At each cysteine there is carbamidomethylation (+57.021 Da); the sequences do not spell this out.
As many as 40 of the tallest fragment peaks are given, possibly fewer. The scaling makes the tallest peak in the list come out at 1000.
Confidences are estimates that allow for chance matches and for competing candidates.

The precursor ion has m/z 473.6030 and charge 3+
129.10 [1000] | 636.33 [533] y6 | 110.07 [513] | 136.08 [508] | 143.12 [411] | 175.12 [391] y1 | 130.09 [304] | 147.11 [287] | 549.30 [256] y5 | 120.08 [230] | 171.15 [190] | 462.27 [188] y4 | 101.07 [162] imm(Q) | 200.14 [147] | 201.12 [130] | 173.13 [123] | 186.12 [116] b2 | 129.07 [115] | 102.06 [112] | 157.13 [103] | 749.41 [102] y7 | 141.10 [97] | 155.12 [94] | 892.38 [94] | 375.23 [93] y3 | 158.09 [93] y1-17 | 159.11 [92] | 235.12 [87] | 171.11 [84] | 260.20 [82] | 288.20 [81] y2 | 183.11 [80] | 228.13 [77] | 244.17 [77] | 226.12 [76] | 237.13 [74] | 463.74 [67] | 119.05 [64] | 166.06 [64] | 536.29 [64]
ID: GKQVSVALSSSSIR, 99%
Chemical formula: C59H107N19O21; Calculated monoisotopic mass: 1417.7889 Da; Matched intensity: 27%; Backbone bonds with an ion: 8 of 13; Taxon: Homo sapiens; Precursor neutral mass: 1417.787 Da; Residues the ladder does not order: G1-K2, Q3-A7

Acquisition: Sample origin: Homo sapiens. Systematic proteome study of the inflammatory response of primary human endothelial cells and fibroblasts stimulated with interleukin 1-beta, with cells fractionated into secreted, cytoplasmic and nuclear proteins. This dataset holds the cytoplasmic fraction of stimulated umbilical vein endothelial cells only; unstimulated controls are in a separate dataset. Enzyme used for proteolysis: trypsin. Which fragmentation method? HCD.